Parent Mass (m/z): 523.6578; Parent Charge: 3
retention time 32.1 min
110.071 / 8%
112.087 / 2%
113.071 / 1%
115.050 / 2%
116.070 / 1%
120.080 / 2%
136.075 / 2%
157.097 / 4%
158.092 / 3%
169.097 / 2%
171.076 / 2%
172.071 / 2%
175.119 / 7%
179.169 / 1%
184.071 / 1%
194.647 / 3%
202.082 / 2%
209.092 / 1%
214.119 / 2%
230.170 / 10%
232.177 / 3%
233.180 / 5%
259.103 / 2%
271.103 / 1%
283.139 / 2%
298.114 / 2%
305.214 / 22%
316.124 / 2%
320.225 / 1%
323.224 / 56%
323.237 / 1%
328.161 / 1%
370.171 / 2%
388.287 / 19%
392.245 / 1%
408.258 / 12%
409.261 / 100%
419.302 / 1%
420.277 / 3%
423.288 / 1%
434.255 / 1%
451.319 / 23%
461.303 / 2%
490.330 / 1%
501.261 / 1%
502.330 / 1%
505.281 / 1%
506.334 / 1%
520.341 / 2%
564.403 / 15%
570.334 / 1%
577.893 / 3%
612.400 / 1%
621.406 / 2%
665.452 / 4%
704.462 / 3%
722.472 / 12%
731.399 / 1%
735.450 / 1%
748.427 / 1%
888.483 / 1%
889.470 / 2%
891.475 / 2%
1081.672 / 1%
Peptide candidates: {"VGGNSK(tmtpro)GTLK(tmtpro)": "99%"}
PTMs: a TMTpro tag on K6 and a TMTpro tag on K10
Chemical formula: C56[13C]14H123N15[15N]4O20
Bonds covered: 9 of 9
Neutral mass: 1567.952 Da
Matched peaks: 451.319 [y1], 305.214 [tag ion], 564.403 [y2], 722.472 [y4], 157.097 [b2], 665.452 [y3], 704.462 [y4-H2O], 577.893 [y5^2], 621.406 [y6^2], 214.119 [b3], 735.450 [y9^2], 328.161 [b4], 612.400 [y6-H2O^2]

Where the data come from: This one is from Homo sapiens. The protease here was trypsin. Acquired on Orbitrap Exploris 480 with HCD.